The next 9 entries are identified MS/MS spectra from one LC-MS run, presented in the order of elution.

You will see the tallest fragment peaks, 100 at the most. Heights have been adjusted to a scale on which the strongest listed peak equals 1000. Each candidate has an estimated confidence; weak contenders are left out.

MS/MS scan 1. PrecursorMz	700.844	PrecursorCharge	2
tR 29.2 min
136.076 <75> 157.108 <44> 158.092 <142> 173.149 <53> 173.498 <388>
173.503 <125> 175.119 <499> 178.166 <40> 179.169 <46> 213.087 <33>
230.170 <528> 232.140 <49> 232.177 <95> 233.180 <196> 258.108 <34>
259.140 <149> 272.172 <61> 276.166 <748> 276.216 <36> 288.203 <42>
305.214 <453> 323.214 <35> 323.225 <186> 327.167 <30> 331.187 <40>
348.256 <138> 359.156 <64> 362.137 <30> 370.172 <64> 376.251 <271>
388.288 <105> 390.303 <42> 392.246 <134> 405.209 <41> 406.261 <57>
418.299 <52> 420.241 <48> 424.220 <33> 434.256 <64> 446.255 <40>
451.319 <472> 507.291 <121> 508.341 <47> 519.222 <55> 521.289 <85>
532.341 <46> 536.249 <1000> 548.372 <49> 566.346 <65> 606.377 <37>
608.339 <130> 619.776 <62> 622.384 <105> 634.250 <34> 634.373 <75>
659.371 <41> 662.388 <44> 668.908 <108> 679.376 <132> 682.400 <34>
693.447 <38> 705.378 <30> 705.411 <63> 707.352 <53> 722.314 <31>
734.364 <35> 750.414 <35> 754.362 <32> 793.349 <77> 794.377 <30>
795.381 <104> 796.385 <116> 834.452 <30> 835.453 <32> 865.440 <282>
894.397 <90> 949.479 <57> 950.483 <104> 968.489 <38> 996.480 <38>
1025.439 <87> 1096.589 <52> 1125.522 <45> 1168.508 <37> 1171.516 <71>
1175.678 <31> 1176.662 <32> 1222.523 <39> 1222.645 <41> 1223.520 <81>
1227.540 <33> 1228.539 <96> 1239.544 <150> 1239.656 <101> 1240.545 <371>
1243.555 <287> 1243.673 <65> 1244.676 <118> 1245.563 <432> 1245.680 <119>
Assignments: {"175.119": "y1", "276.166": "y2", "405.209": "y3", "536.249": "y4", "722.314": "y6", "793.349": "y7", "894.397": "y8", "1025.439": "y9", "376.251": "b1", "507.291": "b2", "608.339": "b3", "679.376": "b4", "750.414": "b5", "865.440": "b6", "996.480": "b7", "1125.522": "b8", "157.108": "y1-H2O", "158.092": "y1-NH3", "259.140": "y2-NH3", "519.222": "y4-NH3", "634.250": "y5-NH3", "348.256": "a1", "968.489": "a7", "258.108": "int AAD", "359.156": "int TAAD", "362.137": "int MET", "305.214": "cleaved tag"}
Best candidate: [+304.2071]-AMTAADMETR (almost certain)
Formula: C50[13C]7H98N14[15N]2O20S2; Intensity explained: 41%; Backbone bonds with an ion: 9 of 9; Species: Rattus norvegicus; Residues the ladder does not order: none

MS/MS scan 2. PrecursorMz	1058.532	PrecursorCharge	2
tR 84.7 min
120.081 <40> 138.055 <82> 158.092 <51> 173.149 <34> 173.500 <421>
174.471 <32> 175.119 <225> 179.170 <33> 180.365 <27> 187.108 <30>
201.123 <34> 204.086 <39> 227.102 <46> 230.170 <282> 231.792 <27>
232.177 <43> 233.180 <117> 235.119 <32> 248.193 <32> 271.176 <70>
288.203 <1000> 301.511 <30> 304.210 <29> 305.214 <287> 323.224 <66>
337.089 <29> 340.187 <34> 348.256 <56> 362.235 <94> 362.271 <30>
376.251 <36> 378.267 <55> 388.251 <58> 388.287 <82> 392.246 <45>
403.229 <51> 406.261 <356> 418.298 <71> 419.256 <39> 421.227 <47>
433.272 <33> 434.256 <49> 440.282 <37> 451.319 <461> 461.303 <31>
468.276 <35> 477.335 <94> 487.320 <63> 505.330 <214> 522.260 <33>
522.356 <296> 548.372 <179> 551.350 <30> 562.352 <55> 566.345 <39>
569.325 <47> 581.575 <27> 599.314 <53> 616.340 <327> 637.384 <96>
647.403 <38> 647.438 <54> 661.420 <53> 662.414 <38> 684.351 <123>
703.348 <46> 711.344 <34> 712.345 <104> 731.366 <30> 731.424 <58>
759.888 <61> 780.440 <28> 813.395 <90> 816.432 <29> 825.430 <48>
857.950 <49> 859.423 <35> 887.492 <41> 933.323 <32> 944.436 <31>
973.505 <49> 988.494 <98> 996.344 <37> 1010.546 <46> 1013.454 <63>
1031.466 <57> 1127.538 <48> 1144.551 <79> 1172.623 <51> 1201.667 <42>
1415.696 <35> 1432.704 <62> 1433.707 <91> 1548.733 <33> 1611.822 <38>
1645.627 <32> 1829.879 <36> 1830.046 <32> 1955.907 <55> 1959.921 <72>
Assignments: {"175.119": "y1", "288.203": "y2", "403.229": "y3", "616.340": "y5", "731.366": "y6", "859.423": "y7", "1172.623": "y10", "1432.704": "y12", "406.261": "b1", "569.325": "b2", "684.351": "b3", "813.395": "b4", "944.436": "b5", "1031.466": "b6", "1144.551": "b7", "158.092": "y1-NH3", "271.176": "y2-NH3", "599.314": "y5-NH3", "1013.454": "b6-H2O", "378.267": "a1", "305.214": "cleaved tag", "1433.707": "y12 isotope"}
Best candidate: [+304.2071]-TYDEMSLIQDNVDLR (almost certain)
Formula: C84[13C]7H147N21[15N]2O32S; Intensity explained: 38%; Backbone bonds with an ion: 13 of 14; Species: Rattus norvegicus; Residues the ladder does not order: N11-V12

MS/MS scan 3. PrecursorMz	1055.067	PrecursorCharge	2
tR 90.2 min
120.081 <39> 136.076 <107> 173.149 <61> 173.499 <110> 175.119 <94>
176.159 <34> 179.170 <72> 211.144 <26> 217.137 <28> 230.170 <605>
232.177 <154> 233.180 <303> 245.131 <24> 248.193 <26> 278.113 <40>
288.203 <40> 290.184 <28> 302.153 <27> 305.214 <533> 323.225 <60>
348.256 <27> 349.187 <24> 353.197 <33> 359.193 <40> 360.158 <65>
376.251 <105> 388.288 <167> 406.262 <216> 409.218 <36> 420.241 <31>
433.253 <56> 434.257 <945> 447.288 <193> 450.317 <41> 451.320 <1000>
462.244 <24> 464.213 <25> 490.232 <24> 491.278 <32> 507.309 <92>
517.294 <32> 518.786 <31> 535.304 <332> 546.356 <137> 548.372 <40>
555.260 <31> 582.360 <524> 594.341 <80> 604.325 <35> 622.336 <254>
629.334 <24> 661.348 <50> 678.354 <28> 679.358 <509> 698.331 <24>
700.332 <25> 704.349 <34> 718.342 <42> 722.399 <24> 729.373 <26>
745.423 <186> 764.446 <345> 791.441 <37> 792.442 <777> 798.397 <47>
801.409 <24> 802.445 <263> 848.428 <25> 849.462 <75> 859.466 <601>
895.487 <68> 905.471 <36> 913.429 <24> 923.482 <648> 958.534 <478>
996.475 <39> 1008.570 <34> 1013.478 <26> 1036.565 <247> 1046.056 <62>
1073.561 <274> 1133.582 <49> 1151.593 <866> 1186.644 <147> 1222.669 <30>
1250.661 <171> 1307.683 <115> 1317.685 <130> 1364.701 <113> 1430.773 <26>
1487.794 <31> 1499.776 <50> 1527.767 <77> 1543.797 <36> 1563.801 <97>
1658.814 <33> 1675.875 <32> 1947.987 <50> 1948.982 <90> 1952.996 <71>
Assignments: {"451.320": "y1", "582.360": "y2", "745.423": "y3", "802.445": "y4", "859.466": "y5", "958.534": "y6", "1073.561": "y7", "1186.644": "y8", "1317.685": "y9", "1430.773": "y10", "1487.794": "y11", "1675.875": "y13", "434.257": "b1", "535.304": "b2", "622.336": "b3", "679.358": "b4", "792.442": "b5", "923.482": "b6", "1036.565": "b7", "1151.593": "b8", "1250.661": "b9", "1307.683": "b10", "1364.701": "b11", "1527.767": "b12", "1658.814": "b13", "517.294": "b2-H2O", "604.325": "b3-H2O", "661.348": "b4-H2O", "905.471": "b6-H2O", "1133.582": "b8-H2O", "406.262": "a1", "507.309": "a2", "594.341": "a3", "764.446": "a5", "895.487": "a6", "1008.570": "a7", "1222.669": "a9", "1499.776": "a12", "1046.056": "parent-H2O++", "217.137": "int LM-CO", "245.131": "int LM", "278.113": "int GGY", "302.153": "int GLM", "359.193": "int TSGL", "360.158": "int MLD", "136.076": "imm(Y)", "305.214": "cleaved tag"}
Best candidate: [+304.2071]-ETSGLMLDVGGYMK[+304.2071] (almost certain)
Formula: C80[13C]14H155N17[15N]4O28S2; Intensity explained: 75%; Backbone bonds with an ion: 13 of 13; Residues the ladder does not order: none

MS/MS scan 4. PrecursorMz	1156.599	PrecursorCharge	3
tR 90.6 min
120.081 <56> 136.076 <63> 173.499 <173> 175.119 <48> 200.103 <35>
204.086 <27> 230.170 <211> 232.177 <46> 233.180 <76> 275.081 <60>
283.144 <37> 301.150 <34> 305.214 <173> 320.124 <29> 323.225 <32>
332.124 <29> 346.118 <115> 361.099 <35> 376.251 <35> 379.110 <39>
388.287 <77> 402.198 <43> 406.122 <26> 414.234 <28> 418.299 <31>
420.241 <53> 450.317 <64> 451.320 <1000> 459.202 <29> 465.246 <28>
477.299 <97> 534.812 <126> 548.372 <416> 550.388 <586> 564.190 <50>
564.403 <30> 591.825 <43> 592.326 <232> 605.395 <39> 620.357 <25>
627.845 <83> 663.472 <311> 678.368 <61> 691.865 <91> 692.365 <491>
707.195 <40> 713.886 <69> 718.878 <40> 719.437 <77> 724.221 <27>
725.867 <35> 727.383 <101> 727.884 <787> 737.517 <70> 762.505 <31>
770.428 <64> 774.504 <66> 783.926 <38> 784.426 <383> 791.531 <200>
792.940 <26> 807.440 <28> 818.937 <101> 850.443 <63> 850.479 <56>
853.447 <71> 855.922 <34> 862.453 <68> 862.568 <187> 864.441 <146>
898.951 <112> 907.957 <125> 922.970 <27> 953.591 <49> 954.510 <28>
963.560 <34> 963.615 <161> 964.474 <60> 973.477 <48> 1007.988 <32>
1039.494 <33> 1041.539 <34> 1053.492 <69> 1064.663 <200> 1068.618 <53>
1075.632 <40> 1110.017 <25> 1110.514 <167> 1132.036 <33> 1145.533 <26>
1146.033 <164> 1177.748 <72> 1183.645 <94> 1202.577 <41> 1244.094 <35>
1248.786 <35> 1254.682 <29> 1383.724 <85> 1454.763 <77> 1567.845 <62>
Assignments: {"451.320": "y1", "550.388": "y2", "663.472": "y3", "791.531": "y4", "862.568": "y5", "963.615": "y6", "1064.663": "y7", "1177.748": "y8", "1248.786": "y9", "737.517": "b1", "953.591": "b3", "477.299": "b3++", "1068.618": "b4", "534.812": "b4++", "1183.645": "b5", "592.326": "b5++", "1254.682": "b6", "627.845": "b6++", "1383.724": "b7", "692.365": "b7++", "1454.763": "b8", "727.884": "b8++", "1567.845": "b9", "784.426": "b9++", "864.441": "b10++", "907.957": "b11++", "973.477": "b12++", "1053.492": "b13++", "1110.514": "b14++", "1146.033": "b15++", "1202.577": "b16++", "774.504": "y4-NH3", "818.937": "y12-NH3++", "862.453": "y13-NH3++", "718.878": "b8-H2O++", "855.922": "b10-NH3++", "898.951": "b11-H2O++", "964.474": "b12-H2O++", "1244.094": "b17-H2O++", "200.103": "int AQ", "275.081": "int C[+57.0215]N", "301.150": "int TAQ", "346.118": "int C[+57.0215]NA", "361.099": "int C[+57.0215]SM-H2O", "379.110": "int C[+57.0215]SM", "402.198": "int TTAQ", "406.122": "int MC[+57.0215]N", "414.234": "int TAQI", "459.202": "int C[+57.0215]NAL", "305.214": "cleaved tag"}
Best candidate: [+304.2071]-K[+304.2071]TDDDAEAIC[+57.0215]SMC[+57.0215]NALTTAQIVK[+304.2071] (almost certain)
Formula: C127[13C]21H250N32[15N]6O49S3; Intensity explained: 72%; Backbone bonds with an ion: 21 of 22; Species: Rattus norvegicus; Residues the ladder does not order: T2-D3

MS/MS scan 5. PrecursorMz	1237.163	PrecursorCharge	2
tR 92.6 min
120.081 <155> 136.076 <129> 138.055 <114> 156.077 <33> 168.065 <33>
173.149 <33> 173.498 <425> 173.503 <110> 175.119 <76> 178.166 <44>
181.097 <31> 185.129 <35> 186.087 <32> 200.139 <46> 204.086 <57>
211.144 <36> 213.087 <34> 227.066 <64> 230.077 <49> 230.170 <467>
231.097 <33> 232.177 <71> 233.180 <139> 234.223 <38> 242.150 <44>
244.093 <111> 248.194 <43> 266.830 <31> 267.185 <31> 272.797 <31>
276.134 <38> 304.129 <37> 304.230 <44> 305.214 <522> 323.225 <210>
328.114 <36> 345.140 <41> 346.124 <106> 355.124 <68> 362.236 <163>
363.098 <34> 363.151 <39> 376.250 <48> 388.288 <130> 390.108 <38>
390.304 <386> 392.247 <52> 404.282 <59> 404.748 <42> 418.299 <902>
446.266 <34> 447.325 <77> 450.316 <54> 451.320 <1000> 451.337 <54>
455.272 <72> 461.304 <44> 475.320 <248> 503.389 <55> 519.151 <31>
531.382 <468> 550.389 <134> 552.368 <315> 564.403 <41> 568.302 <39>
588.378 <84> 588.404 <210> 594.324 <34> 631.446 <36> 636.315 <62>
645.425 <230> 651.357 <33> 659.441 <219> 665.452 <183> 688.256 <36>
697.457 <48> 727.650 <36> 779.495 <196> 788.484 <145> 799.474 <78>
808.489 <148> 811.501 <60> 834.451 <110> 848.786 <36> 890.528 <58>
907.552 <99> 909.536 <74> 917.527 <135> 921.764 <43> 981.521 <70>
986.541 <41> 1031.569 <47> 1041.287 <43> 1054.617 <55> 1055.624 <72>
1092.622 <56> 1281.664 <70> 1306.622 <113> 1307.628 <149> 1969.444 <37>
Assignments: {"451.320": "y1", "552.368": "y2", "665.452": "y3", "779.495": "y4", "907.552": "y5", "1054.617": "y6", "418.299": "b1", "531.382": "b2", "659.441": "b3", "788.484": "b4", "917.527": "b5", "1031.569": "b6", "1306.622": "b8", "890.528": "y5-NH3", "390.304": "a1", "503.389": "a2", "631.446": "a3", "242.150": "int LQ", "244.093": "int EN", "276.134": "int FQ", "390.108": "int NC[+57.0215]D", "519.151": "int ENC[+57.0215]D", "120.081": "imm(F)", "305.214": "cleaved tag", "1055.624": "y6 isotope", "1307.628": "b8 isotope"}
Best candidate: [+304.2071]-LLQEENC[+57.0215]DIFQNLTK[+304.2071] (almost certain)
Formula: C96[13C]14H179N23[15N]4O34S; Intensity explained: 49%; Backbone bonds with an ion: 13 of 14; Residues the ladder does not order: C7-D8

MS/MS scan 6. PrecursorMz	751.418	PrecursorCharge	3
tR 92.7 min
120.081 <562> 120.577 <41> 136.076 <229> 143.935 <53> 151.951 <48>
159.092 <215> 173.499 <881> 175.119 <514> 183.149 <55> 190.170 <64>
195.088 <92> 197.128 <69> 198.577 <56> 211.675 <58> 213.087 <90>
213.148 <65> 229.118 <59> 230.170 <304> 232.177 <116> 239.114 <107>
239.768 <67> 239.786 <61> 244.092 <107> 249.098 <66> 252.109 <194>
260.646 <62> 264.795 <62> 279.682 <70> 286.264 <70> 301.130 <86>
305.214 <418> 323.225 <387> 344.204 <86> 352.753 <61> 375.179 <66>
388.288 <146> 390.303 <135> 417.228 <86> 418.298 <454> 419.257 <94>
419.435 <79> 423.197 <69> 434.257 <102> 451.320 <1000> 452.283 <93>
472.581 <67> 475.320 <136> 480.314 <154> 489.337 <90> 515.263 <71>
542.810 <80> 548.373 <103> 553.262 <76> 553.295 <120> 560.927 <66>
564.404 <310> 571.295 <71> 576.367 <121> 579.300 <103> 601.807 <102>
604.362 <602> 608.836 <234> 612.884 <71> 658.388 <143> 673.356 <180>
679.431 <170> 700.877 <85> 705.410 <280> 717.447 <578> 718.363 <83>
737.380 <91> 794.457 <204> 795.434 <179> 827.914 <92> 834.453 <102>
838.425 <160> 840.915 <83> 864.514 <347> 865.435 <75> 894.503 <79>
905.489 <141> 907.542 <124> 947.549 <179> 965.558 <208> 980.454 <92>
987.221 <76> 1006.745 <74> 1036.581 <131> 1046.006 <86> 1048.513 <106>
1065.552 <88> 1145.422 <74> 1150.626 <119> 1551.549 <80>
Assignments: {"451.320": "y1", "564.404": "y2", "679.431": "y3", "794.457": "y4", "907.542": "y5", "1036.581": "y6", "1150.626": "y7", "418.298": "b1", "489.337": "b2", "604.362": "b3", "717.447": "b4", "864.514": "b5", "965.558": "b6", "608.836": "b8++", "673.356": "b9++", "947.549": "b6-H2O", "542.810": "b7-H2O++", "390.303": "a1", "576.367": "a3", "120.081": "imm(F)", "305.214": "cleaved tag"}
Best candidate: [+304.2071]-IADLFTHNEIDDLK[+304.2071] (almost certain)
Formula: C89[13C]14H164N20[15N]4O31; Intensity explained: 42%; Backbone bonds with an ion: 13 of 13; Species: Rattus norvegicus; Residues the ladder does not order: none

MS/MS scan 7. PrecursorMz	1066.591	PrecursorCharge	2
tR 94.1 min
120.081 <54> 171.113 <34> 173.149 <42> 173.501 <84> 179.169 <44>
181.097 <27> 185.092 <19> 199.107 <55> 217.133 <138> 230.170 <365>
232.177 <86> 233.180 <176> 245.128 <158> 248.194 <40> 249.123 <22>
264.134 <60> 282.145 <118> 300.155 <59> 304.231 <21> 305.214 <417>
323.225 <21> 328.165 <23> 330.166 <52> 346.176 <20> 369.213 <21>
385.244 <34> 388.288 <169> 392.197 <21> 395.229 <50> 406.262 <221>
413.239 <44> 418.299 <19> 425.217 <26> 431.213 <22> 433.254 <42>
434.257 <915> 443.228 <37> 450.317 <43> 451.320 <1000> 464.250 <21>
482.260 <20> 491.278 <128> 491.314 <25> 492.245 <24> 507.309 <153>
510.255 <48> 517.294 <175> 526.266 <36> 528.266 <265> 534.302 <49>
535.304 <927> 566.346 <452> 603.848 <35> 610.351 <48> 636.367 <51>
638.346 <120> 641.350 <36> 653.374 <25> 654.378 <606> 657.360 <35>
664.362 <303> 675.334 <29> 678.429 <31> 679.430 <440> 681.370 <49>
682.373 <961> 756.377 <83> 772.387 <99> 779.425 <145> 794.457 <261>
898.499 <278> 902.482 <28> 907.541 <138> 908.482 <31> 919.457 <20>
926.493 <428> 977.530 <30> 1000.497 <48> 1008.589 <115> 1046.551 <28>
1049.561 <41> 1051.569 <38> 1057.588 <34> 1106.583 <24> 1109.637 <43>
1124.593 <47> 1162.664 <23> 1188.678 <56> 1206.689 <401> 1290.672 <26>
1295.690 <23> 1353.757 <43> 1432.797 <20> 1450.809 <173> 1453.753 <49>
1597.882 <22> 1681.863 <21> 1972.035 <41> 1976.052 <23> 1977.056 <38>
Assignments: {"451.320": "y1", "566.346": "y2", "679.430": "y3", "794.457": "y4", "907.541": "y5", "1008.589": "y6", "1109.637": "y7", "1206.689": "y8", "603.848": "y8++", "1353.757": "y9", "1450.809": "y10", "1597.882": "y11", "434.257": "b1", "535.304": "b2", "682.373": "b3", "779.425": "b4", "926.493": "b5", "1124.593": "b7", "1453.753": "b10", "1681.863": "b12", "1188.678": "y8-H2O", "1432.797": "y10-H2O", "517.294": "b2-H2O", "664.362": "b3-H2O", "908.482": "b5-H2O", "1106.583": "b7-H2O", "406.262": "a1", "507.309": "a2", "654.378": "a3", "898.499": "a5", "1057.588": "parent-H2O++", "171.113": "int PT-CO", "181.097": "int PT-H2O", "199.107": "int PT", "217.133": "int FP-CO", "245.128": "int FP", "249.123": "int TF", "282.145": "int PTT-H2O", "300.155": "int PTT", "328.165": "int TFP-H2O", "330.166": "int TLD", "346.176": "int TFP", "392.197": "int FPF", "413.239": "int PTTL", "431.213": "int TTLD", "443.228": "int PFPT", "528.266": "int PTTLD", "641.350": "int PTTLDI", "657.360": "int PFPTTL", "120.081": "imm(F)", "305.214": "cleaved tag"}
Best candidate: [+304.2071]-ETFPFPTTLDIDK[+304.2071] (almost certain)
Formula: C87[13C]14H156N16[15N]4O29; Intensity explained: 79%; Backbone bonds with an ion: 12 of 12; Species: Rattus norvegicus; Residues the ladder does not order: none

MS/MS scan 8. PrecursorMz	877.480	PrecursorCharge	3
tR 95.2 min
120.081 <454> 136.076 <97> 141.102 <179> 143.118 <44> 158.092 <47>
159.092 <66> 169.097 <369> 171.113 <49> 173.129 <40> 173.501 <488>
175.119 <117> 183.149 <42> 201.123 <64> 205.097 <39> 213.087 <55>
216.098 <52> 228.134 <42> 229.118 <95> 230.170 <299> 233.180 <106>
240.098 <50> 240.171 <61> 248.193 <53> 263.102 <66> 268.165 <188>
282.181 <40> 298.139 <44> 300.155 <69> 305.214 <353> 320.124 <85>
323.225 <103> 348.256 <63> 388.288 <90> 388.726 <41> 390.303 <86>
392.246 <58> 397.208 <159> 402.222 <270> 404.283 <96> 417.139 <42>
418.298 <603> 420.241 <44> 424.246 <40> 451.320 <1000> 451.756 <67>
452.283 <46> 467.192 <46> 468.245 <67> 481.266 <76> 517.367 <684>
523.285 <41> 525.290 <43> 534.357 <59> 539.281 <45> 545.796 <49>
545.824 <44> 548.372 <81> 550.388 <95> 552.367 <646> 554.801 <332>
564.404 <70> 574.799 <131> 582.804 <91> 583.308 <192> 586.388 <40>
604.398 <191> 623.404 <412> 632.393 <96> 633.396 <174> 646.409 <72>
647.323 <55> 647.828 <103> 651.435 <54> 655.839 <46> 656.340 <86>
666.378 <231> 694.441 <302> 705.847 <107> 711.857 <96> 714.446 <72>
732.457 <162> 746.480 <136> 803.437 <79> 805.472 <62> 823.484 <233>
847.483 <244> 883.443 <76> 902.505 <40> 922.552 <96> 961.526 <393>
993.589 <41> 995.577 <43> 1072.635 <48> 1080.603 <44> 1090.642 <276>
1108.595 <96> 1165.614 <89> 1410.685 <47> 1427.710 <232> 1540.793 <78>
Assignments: {"451.320": "y1", "552.367": "y2", "623.404": "y3", "694.441": "y4", "823.484": "y5", "922.552": "y6", "993.589": "y7", "1090.642": "y8", "545.824": "y8++", "418.298": "b1", "517.367": "b2", "604.398": "b3", "732.457": "b4", "847.483": "b5", "961.526": "b6", "1108.595": "b7", "1165.614": "b8", "1427.710": "b10", "1540.793": "b11", "534.357": "y2-H2O", "805.472": "y5-H2O", "1072.635": "y8-H2O", "586.388": "b3-H2O", "714.446": "b4-H2O", "1410.685": "b10-NH3", "390.303": "a1", "1080.603": "a7", "141.102": "int PA-CO", "143.118": "int AV-CO", "169.097": "int PA", "171.113": "int AV", "201.123": "int DL-CO", "205.097": "int FG", "216.098": "int SQ", "229.118": "int DL", "263.102": "int FD", "268.165": "int PAV", "282.181": "int LPA", "300.155": "int AVE", "320.124": "int GFD", "397.208": "int DLPA", "467.192": "int FGFD", "468.245": "int PAVEA", "539.281": "int PAVEAA", "120.081": "imm(F)", "305.214": "cleaved tag"}
Best candidate: [+304.2071]-LVSQDNFGFDLPAVEAATK[+304.2071] (almost certain)
Formula: C107[13C]14H190N24[15N]4O36; Intensity explained: 62%; Backbone bonds with an ion: 17 of 18; Species: Rattus norvegicus; Residues the ladder does not order: F9-D10

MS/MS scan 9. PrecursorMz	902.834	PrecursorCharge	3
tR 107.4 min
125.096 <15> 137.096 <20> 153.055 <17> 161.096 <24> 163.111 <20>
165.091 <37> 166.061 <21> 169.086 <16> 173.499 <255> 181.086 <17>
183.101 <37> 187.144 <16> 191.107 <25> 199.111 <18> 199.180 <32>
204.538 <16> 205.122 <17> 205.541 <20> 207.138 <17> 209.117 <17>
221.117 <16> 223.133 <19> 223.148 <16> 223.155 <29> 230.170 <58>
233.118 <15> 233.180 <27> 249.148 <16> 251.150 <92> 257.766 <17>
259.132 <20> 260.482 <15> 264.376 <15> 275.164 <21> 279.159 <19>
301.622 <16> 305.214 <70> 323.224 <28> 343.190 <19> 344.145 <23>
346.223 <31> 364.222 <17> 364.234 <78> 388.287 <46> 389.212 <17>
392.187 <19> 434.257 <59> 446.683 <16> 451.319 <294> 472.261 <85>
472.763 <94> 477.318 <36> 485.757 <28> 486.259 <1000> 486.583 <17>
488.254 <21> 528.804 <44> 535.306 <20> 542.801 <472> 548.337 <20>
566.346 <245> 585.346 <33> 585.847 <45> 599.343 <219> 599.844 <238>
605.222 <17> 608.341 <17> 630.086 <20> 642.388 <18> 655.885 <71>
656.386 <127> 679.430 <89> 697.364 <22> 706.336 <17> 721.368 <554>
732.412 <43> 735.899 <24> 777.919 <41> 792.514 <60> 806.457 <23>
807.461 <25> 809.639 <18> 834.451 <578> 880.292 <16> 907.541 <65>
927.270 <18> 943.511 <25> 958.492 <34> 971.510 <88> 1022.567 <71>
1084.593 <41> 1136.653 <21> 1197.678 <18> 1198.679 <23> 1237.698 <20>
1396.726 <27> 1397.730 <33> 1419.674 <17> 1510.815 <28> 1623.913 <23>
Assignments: {"451.319": "y1", "566.346": "y2", "679.430": "y3", "792.514": "y4", "907.541": "y5", "1022.567": "y6", "1396.726": "y9", "434.257": "b1", "535.306": "b2", "721.368": "b4", "834.451": "b5", "971.510": "b6", "486.259": "b6++", "1084.593": "b7", "542.801": "b7++", "1197.678": "b8", "599.343": "b8++", "655.885": "b9++", "735.899": "b10++", "548.337": "y2-H2O", "275.164": "y2-NH3++", "806.457": "a5", "943.511": "a6", "223.155": "int IH-CO", "251.150": "int IH", "344.145": "int IDD", "364.234": "int IHL", "477.318": "int IHLL", "488.254": "int LIC[+57.0215]T", "305.214": "cleaved tag", "599.844": "b8++ isotope", "1198.679": "b8 isotope", "1397.730": "y9 isotope"}
Best candidate: [+304.2071]-ETADIHLLIC[+57.0215]TIDDLIDK[+304.2071] (almost certain)
Formula: C107[13C]14H202N24[15N]4O38S; Intensity explained: 70%; Backbone bonds with an ion: 15 of 17; Species: Rattus norvegicus; Residues the ladder does not order: A3-D4, T11-I12

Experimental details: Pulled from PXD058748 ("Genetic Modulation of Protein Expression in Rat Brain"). The material is from Rattus norvegicus. Sample conditions: material: whole brain. The enzyme used for digestion was trypsin. How were the spectra acquired? On Orbitrap Fusion, using HCD.